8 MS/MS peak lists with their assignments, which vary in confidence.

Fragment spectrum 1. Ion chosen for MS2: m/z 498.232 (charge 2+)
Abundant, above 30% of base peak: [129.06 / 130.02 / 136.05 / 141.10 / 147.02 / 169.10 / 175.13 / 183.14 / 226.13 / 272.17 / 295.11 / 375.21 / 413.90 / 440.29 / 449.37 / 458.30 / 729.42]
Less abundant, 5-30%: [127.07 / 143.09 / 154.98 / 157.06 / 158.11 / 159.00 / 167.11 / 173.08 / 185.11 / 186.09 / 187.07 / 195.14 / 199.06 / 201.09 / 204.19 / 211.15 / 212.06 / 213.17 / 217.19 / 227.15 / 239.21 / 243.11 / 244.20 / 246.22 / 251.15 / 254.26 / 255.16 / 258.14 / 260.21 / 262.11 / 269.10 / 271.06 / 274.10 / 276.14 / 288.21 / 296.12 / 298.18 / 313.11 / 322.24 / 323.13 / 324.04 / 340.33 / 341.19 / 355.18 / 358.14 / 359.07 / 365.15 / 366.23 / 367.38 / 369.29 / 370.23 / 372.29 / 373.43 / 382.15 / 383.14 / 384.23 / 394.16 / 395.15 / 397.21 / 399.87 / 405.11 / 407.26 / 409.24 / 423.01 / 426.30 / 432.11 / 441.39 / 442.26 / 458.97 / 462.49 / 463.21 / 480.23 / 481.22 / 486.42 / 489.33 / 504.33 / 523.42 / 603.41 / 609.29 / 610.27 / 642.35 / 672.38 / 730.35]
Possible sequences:
  S(+79.97)VSLQEPR [50%]
  SVS(+79.97)LQEPR [45%]
The fragments leave the site open.
Marked peaks for the first candidate:
175.13: y1 +R
272.17: y2 +P
642.35: y5 +LQE
729.42: y6 +S
169.10: b2-H3PO4
369.29: b4-H3PO4
449.37: p-H3PO4^2
489.33: p-H2O^2
730.35: y6 13C

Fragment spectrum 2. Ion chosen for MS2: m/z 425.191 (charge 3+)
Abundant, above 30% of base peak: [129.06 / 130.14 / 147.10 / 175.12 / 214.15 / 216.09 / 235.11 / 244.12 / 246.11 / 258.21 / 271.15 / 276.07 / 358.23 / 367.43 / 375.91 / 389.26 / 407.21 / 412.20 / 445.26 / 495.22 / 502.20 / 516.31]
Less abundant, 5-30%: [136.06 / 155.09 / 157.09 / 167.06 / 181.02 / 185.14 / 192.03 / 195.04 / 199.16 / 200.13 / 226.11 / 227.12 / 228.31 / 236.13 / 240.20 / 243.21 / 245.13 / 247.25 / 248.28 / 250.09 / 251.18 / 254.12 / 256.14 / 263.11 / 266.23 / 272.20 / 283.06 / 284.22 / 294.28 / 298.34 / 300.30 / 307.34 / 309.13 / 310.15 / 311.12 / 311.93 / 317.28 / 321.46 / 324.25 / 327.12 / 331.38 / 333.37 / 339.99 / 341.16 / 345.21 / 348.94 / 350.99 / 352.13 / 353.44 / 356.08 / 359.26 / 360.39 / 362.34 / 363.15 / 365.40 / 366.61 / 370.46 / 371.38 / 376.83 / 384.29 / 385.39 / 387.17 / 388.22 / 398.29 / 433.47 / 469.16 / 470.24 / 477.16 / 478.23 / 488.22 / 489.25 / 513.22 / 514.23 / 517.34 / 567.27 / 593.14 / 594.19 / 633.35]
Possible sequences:
  RGS(+79.97)ETM(+15.99)AGAAVK [60%]
  RGSET(+79.97)M(+15.99)AGAAVK [35%]
The fragments leave the site open.
Marked peaks for the first candidate:
147.10: y1 +K
246.11: y2 +V
317.28: y3 +A
388.22: y4 +A
445.26: y5 +G
516.31: y6 +A
214.15: b2 +RG
412.20: b4-H3PO4
513.22: b5-H3PO4
593.14: b5-H2O
129.06: a1 or y1-H2O

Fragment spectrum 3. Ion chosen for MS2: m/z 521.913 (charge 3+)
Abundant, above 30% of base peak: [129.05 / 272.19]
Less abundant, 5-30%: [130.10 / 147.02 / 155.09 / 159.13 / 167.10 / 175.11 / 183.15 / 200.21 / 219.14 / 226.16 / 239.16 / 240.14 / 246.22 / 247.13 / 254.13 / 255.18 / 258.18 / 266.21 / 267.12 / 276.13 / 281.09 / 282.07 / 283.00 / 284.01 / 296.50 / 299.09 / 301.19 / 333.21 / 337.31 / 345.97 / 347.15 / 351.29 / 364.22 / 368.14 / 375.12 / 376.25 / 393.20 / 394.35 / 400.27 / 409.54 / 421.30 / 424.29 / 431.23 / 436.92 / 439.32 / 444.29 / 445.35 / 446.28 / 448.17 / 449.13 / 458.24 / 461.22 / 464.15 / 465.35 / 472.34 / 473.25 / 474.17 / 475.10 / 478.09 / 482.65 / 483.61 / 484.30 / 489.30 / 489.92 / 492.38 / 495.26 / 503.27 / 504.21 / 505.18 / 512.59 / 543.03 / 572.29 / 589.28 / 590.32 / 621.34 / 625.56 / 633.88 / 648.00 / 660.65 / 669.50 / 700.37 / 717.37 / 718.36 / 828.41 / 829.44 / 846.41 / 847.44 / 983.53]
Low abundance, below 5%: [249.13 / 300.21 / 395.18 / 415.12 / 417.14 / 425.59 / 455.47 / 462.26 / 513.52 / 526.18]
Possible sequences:
  KAS(+79.97)LTHEQQQSAR [65%]
  KASLT(+79.97)HEQQQSAR [35%]
The fragments leave the site open.
Marked peaks for the first candidate:
175.11: y1 +R
246.22: y2 +A
333.21: y3 +S
461.22: y4 +Q
589.28: y5 +Q
717.37: y6 +Q
846.41: y7 +E
983.53: y8 +H
492.38: y8^2
200.21: b2 +KA
464.15: b12^3
572.29: y5-NH3
633.88: y11-H3PO4^2
669.50: y12-H3PO4^2
183.15: b2-NH3
375.12: b7-H3PO4^2
439.32: b8-H3PO4^2
503.27: b9-H3PO4^2
700.37: b6-H2O or y6-NH3
489.30: p-H3PO4^3

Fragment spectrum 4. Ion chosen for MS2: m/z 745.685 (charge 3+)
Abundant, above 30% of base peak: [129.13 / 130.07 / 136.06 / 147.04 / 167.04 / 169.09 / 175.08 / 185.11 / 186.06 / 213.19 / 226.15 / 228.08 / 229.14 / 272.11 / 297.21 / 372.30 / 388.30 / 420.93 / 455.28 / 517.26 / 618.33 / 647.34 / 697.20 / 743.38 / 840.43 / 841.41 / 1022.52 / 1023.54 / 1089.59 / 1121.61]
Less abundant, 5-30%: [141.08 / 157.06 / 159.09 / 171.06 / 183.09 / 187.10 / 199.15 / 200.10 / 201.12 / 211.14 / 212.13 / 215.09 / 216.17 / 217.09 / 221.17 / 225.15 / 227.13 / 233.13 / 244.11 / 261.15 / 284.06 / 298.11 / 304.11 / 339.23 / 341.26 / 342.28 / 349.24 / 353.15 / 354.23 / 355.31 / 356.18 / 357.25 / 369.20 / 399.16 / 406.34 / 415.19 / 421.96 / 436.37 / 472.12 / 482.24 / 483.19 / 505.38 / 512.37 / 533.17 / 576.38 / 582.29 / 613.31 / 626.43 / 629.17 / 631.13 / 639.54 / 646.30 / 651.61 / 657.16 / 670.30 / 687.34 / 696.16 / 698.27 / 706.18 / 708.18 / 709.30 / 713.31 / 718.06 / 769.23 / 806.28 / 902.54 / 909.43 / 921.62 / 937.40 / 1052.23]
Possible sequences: unknown

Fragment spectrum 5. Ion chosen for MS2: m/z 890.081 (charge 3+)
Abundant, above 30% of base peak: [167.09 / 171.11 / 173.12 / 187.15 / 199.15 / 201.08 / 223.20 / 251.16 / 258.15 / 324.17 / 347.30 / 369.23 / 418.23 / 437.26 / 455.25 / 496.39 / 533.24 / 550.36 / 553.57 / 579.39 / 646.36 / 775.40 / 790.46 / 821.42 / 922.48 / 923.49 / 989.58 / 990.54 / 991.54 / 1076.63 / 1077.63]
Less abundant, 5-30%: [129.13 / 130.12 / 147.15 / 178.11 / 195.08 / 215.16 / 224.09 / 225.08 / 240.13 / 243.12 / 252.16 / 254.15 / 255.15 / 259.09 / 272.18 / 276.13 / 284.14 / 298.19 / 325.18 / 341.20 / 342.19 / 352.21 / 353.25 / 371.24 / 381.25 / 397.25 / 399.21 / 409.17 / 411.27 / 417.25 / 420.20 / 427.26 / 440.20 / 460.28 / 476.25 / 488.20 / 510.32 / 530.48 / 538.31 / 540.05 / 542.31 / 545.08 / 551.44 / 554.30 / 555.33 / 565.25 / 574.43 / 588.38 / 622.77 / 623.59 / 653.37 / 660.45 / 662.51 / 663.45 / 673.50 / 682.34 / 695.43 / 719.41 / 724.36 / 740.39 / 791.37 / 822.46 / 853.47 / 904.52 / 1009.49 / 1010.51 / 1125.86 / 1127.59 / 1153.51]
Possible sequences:
  VVSHDDSLS(+79.97)PSSSTLSTLELDAAEK [60%]
  VVSHDDSLSPS(+79.97)SSTLSTLELDAAEK [10%]
  VVSHDDSLSPSS(+79.97)STLSTLELDAAEK [10%]
  VVSHDDSLSPSSS(+79.97)TLSTLELDAAEK [10%]
The fragments leave the site open.
Marked peaks for the first candidate:
147.15: y1 +K
276.13: y2 +E
347.30: y3 +A
418.23: y4 +A
533.24: y5 +D
646.36: y6 +L
775.40: y7 +E
989.58: y9 +TL
1076.63: y10 +S
199.15: b2 +VV
538.31: b5 +SHD
653.37: b6 +D
853.47: b8 +SL
427.26: b8^2
129.13: y1-H2O
922.48: b9-H3PO4
171.11: a2
258.15: a3 or y2-H2O
510.32: b10-H3PO4^2 or a5
740.39: b7 or b14^2
923.49: b9-H3PO4 13C
1077.63: y10 13C

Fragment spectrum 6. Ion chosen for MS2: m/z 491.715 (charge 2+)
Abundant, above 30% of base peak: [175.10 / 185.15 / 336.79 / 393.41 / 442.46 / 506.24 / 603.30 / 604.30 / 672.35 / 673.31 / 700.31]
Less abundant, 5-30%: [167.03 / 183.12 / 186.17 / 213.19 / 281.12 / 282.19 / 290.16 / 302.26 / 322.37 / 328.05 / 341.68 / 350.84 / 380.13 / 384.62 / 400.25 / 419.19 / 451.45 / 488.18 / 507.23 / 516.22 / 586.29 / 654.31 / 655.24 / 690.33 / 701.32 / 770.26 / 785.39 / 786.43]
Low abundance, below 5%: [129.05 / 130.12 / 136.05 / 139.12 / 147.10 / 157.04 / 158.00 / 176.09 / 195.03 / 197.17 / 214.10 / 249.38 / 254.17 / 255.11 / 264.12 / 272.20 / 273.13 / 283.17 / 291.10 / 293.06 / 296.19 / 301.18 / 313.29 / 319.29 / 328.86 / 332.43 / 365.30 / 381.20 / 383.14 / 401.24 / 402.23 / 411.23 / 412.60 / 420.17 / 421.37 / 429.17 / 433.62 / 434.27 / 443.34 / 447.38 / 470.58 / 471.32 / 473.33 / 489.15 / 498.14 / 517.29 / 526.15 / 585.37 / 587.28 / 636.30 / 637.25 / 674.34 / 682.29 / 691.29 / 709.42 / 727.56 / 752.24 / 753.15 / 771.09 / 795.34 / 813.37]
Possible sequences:
  VIS(+79.97)PSEDR [99%]
Marked peaks:
175.10: y1 +R
290.16: y2 +D
419.19: y3 +E
506.24: y4 +S
603.30: y5 +P
302.26: y5^2
770.26: y6 +S(+79.97)
213.19: b2 +VI
380.13: b3 +S(+79.97)
272.20: y2-H2O
273.13: y2-NH3
488.18: y4-H2O
585.37: y5-H2O
586.29: y5-NH3
672.35: y6-H3PO4
752.24: y6-H2O
336.79: y6-H3PO4^2
785.39: y7-H3PO4
393.41: y7-H3PO4^2
282.19: b3-H3PO4
185.15: a2
381.20: b3 13C
420.17: y3 13C
507.23: y4 13C
587.28: y5-NH3 13C
604.30: y5 13C
673.31: y6-H3PO4 13C
753.15: y6-H2O 13C
771.09: y6 13C
786.43: y7-H3PO4 13C

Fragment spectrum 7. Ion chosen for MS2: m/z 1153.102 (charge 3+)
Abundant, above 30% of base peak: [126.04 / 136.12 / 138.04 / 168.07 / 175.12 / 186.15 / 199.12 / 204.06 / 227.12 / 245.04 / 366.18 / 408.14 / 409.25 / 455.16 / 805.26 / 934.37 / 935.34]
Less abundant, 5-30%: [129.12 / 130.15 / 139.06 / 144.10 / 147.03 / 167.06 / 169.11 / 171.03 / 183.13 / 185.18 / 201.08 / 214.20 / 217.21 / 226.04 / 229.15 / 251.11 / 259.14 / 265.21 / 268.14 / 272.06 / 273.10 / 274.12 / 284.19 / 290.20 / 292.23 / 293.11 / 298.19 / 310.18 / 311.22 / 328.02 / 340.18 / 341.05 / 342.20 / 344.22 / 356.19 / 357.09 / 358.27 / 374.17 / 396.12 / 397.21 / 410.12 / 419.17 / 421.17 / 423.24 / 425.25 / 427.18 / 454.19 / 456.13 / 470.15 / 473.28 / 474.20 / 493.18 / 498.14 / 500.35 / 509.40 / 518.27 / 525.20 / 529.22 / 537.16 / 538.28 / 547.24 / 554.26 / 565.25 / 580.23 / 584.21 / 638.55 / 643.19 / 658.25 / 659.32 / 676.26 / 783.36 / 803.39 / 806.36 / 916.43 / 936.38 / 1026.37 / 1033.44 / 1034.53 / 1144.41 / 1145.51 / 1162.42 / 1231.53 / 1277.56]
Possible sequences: unassigned

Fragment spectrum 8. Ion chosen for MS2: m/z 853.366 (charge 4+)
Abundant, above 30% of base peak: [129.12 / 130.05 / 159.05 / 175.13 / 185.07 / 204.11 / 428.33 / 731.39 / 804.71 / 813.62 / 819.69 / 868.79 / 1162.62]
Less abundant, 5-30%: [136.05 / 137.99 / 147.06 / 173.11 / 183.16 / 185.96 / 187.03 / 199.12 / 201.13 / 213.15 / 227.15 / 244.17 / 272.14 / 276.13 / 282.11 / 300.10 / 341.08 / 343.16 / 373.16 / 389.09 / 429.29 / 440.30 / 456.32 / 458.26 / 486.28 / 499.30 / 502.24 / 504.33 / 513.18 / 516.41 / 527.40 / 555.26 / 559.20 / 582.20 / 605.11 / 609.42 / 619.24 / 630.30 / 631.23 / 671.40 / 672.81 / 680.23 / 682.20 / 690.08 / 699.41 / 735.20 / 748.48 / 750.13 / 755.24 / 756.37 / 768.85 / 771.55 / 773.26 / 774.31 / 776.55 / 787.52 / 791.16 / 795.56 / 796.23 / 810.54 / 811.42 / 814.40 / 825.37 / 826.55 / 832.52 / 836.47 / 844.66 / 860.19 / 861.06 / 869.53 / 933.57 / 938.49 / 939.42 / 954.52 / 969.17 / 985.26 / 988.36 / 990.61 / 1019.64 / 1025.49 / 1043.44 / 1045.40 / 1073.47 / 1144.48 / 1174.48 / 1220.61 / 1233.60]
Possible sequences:
  GDERDDNWGETTTVVTGTSEHSIS(+79.97)HDDLTR [85%]
  GDERDDNWGETTTVVTGTSEHS(+79.97)ISHDDLTR [10%]
The fragments leave the site open.
Marked peaks for the first candidate:
175.13: y1 +R
276.13: y2 +T
389.09: y3 +L
504.33: y4 +D
619.24: y5 +D
868.79: y15^2
173.11: b2 +GD
458.26: b4 +ER
988.36: b8
1045.40: b9 +G
1174.48: b10 +E
1144.48: b21^2
825.37: y7-H3PO4
938.49: y8-H3PO4
1025.49: y9-H3PO4
1162.62: y10-H3PO4
819.69: y15-H3PO4^2
555.26: b5-H2O
159.05: W immonium

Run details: Sample from Mus musculus. Spectra were acquired on Orbitrap Fusion Lumos. Fragment tolerance: 0.5 m/z.